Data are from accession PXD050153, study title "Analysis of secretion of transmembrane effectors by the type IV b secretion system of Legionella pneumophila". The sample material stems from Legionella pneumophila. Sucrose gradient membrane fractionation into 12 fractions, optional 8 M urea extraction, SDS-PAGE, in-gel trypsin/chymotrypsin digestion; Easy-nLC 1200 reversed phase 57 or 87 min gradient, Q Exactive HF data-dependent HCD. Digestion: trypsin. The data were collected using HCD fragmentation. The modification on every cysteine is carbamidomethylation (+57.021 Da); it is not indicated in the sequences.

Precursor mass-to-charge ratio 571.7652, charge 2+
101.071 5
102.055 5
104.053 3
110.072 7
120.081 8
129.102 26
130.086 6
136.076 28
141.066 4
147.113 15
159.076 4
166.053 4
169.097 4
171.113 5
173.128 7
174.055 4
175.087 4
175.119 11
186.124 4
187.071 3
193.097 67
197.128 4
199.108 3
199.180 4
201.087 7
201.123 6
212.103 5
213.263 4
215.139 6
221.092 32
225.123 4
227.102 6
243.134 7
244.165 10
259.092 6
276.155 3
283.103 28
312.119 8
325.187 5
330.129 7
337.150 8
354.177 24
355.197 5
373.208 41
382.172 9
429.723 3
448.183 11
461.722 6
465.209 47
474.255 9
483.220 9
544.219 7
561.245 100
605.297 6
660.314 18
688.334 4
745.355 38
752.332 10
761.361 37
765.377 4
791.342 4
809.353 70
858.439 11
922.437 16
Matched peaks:
102.055 → imm(E)
104.053 → imm(M)
129.102 → y1-H2O
130.086 → y1-NH3
136.076 → imm(Y)
147.113 → y1
193.097 → a2
221.092 → b2
276.155 → y2
355.197 → y3-H2O
373.208 → y3
429.723 → y8-CH4SO(2+)
461.722 → y8(2+)
474.255 → y4
605.297 → y5
688.334 → y6-CH4SO
745.355 → y7-CH4SO
752.332 → y6
791.342 → y7-H2O
809.353 → y7
858.439 → y8-CH4SO
922.437 → y8
Plausible peptides: {"GYIGM(ox)MTPEK": "high"}
Formula: C49H79N11O16S2
Theoretical neutral mass: 1141.5148 Da
Precursor mass error: +0.9 ppm
Share of listed intensity explained: 47%
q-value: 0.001
Precursor neutral mass: 1141.516 Da
Order taken from the database: G1-Y2